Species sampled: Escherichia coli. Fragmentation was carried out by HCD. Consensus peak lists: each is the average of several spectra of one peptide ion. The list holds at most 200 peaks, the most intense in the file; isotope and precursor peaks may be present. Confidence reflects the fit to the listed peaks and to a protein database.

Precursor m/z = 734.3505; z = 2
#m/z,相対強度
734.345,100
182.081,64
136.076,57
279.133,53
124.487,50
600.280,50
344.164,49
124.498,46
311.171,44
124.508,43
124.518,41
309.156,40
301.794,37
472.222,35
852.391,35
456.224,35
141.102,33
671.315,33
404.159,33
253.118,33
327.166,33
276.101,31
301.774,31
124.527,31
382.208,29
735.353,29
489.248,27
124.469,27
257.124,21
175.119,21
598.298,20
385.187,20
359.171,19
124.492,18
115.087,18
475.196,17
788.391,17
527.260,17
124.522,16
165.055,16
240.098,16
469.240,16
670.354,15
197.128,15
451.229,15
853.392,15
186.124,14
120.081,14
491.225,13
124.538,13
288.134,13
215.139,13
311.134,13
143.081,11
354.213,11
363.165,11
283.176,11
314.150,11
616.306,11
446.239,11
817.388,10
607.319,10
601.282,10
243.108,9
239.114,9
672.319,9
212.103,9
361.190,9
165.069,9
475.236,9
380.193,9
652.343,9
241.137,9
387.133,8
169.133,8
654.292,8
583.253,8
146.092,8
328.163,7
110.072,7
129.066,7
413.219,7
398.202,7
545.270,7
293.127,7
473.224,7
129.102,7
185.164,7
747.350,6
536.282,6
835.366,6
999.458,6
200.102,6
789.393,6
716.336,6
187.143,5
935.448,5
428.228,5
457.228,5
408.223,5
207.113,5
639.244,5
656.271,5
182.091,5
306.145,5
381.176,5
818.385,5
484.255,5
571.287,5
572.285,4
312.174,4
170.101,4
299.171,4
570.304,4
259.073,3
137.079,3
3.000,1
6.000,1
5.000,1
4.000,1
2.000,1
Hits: {"AAPAASFPVM(+15.99)QQAY": "99%"}
Modifications: oxidation on M10 | Molecular formula: C66H98N16O20S | Theoretical neutral mass: 1466.6864 Da | Matched intensity: 45% | Cleavages seen: 9 of 13 | Protein: Biotin carboxyl carrier protein of acetyl-CoA carboxylase (accB, P0ABD8) | Residues the ladder does not order: P3-A4, P8-V9, M10-Q11
Fragment ions: precursor 2+ (734.345); y1 (182.081); Imm-Y (136.076); int. PVM(+15.99)QQ (600.280); int. PVM(+15.99) (344.164); b4 (311.171); int. PVM(+15.99)Q (472.222); y7 (852.391); int. PVM(+15.99)QQA (671.315); int. M(+15.99)QQ (404.159); y2 (253.118); int. PAAS (327.166); b5 (382.208); b7-H2O (598.298); a2 (115.087); int. M(+15.99)QQA (475.196); y7-CH4SO (788.391); b6 (469.240); b6-H2O (451.229); y7 isotope (853.392); Imm-F (120.081); y4-H2O (491.225); int. ASF-H2O (288.134); b2 (143.081); a5 (354.213); y3-H2O (363.165); a4 (283.176); b7 (616.306); int. PVM(+15.99)QQ isotope (601.282); int. PVM(+15.99)QQA isotope (672.319); int. QQA (328.163); int. PVM(+15.99)Q isotope (473.224); y7-NH3 (835.366); y8 (999.458); y7-CH4SO isotope (789.393); y8-CH4SO (935.448); y5-NH3 (639.244); y5 (656.271); int. ASF (306.145); y3 (381.176); int. PAASFP (571.287); b4 isotope (312.174); Imm-Y isotope (137.079)